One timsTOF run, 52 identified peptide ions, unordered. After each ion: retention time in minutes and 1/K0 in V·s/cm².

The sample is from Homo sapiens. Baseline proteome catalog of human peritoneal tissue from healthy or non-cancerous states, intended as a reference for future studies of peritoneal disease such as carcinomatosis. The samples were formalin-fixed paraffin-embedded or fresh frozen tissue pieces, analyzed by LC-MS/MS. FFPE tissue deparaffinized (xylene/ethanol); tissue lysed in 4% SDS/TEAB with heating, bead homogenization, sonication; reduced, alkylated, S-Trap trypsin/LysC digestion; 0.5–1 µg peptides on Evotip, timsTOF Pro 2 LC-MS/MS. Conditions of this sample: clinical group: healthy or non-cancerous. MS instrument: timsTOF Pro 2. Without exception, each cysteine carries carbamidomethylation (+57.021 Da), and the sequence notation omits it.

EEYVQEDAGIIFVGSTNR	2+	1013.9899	30.6	1.138
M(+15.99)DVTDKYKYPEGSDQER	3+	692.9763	10.5	0.902
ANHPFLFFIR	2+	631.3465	33.8	0.904
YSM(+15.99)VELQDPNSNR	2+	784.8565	14.1	0.984
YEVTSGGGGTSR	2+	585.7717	7.1	0.841
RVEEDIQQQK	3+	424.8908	6.4	0.713
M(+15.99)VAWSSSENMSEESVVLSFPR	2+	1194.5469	33.7	1.211
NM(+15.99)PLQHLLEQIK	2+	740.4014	30.8	1.016
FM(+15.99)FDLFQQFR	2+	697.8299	38.8	0.934
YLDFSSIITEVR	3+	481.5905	37.2	0.790
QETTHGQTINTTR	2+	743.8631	5.6	0.941
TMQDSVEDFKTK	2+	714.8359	14.6	0.972
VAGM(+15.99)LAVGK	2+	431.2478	9.5	0.715
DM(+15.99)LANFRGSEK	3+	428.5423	11.9	0.747
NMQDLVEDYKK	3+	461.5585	19.7	0.761
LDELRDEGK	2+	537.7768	7.7	0.837
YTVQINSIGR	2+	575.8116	19.5	0.844
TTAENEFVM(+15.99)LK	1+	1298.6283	21.2	1.545
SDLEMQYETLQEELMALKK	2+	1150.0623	36.2	1.269
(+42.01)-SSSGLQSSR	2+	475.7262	7.1	0.815
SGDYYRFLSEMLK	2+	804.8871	35.7	1.061
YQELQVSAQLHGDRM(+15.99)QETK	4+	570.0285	14.3	0.817
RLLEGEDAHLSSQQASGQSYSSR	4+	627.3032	14.0	0.871
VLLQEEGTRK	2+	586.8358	9.0	0.904
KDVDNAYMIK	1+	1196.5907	12.3	1.483
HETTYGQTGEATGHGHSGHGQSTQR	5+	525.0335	4.8	0.823
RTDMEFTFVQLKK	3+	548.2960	25.2	0.827
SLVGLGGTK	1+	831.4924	14.8	1.148
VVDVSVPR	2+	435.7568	14.4	0.752
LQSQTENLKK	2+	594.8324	5.7	0.880
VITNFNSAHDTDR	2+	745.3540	10.7	1.007
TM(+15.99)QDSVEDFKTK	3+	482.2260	10.3	0.757
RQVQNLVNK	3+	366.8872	7.5	0.674
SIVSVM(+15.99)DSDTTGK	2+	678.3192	12.5	0.933
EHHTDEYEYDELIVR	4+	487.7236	21.9	0.754
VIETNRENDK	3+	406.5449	4.5	0.680
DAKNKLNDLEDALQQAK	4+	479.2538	26.4	0.772
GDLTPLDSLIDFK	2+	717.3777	38.2	0.961
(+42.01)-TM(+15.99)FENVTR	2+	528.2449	19.8	0.843
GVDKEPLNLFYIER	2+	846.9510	31.4	1.065
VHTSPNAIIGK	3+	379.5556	10.3	0.724
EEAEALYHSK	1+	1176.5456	8.8	1.062
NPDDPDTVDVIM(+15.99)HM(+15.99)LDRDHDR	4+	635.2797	23.1	0.855
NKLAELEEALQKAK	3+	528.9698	27.9	0.801
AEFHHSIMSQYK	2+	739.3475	12.2	0.995
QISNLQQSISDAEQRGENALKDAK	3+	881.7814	31.5	1.050
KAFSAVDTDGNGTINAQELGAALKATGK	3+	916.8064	28.4	1.072
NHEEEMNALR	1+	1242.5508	9.6	1.509
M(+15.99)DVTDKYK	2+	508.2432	6.3	0.819
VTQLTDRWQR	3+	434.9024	14.3	0.720
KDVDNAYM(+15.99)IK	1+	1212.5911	9.6	1.499
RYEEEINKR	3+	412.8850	6.1	0.715